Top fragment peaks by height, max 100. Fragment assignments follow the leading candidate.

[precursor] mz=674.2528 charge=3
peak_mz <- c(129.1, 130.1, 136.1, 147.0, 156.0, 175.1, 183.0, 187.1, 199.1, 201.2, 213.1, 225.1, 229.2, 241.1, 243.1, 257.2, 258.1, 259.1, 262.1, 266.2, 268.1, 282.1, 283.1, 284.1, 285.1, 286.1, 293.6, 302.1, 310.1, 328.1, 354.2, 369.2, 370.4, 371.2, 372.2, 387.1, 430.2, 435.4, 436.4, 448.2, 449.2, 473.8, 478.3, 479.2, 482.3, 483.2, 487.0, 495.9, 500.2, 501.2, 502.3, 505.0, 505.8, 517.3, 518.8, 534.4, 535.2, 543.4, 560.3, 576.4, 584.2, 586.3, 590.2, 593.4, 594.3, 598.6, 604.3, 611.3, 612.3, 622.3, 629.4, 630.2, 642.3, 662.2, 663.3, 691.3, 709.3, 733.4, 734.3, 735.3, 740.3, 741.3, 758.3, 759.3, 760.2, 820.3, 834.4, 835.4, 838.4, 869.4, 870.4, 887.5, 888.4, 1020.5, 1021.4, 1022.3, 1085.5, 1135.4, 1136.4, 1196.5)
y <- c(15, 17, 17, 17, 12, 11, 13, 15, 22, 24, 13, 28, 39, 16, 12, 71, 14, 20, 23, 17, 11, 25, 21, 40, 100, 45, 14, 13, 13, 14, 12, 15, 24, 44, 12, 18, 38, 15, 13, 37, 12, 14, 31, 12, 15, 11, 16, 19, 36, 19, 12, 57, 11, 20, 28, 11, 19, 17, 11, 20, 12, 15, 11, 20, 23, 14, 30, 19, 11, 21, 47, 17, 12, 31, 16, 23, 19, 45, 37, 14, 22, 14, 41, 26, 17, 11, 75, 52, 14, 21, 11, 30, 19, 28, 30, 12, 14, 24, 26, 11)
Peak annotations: y1+ at 147.0, y2+ at 284.1, y3+ at 371.2, y4+ at 500.2, y5+ at 629.4, y6+ at 758.3, y7+ at 887.5, b2+ at 285.1, b3+ at 448.2, b4+ at 535.2, b5+ at 622.3, b6+ at 709.3, b7+ at 838.4, y1-H2O+ at 129.1, y2-H2O+ at 266.2, y3-NH3+ at 354.2, y5-H2O+ at 611.3, y6-H2O+ at 740.3, b3-H2O+ at 430.2, b4-H2O+ at 517.3, b5-H2O+ at 604.3, b9-H3PO4++ at 518.8, a2+ at 257.2, a5+ at 594.3, b4++ or b2-NH3+ at 268.1, b6-H2O+ or y11-H2O++ at 691.3, b7-H2O+ or b14-H3PO4++ at 820.3, b14++ or y7-H2O+ at 869.4, imm(Y) at 136.1, y3+ isotope at 372.2, b3+ isotope at 449.2, y5+ isotope at 630.2, y7+ isotope at 888.4
Possible identities: {"HFYSSSES(+79.97)EEEEESHK": "near certain"}
Modifications: phosphorylation on S8
Calculated monoisotopic mass: 2019.7371 Da
Mass error: -0.3 ppm
Intensity explained: 40%
Protein's organism: Mus musculus
Neutral mass: 2019.737 Da
Residues the ladder does not order: H1-F2, S8-E9

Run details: Taxon: Mus musculus. Which instrument? Orbitrap Fusion Lumos. Fragments were measured at unit resolution, so match them within 0.5 m/z.